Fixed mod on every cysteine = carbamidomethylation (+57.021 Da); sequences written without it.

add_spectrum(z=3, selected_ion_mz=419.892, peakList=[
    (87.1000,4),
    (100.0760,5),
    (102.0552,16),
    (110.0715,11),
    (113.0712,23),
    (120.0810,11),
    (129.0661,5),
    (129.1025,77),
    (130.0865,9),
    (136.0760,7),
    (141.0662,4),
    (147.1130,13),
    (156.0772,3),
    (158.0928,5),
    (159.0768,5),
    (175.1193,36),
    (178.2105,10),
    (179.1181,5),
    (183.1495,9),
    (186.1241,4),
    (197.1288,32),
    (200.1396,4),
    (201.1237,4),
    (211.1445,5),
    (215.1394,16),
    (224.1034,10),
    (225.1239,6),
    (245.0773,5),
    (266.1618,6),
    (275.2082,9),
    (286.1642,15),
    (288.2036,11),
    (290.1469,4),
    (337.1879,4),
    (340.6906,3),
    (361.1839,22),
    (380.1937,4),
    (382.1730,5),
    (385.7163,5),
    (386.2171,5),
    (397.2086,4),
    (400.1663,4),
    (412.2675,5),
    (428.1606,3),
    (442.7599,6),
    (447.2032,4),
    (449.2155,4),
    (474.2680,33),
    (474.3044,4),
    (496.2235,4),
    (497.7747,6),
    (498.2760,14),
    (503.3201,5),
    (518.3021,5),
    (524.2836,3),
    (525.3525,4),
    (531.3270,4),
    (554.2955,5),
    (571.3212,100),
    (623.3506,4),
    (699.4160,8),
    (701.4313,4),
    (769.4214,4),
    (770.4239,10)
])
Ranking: not identified

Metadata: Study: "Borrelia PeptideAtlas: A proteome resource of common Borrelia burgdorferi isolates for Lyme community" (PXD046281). Taxonomy: Borreliella burgdorferi. Conditions of this sample: run type: fraction series; strain: B31-5A4; extract: total proteome, high pH reversed-phase fractionation; fraction: fraction 8.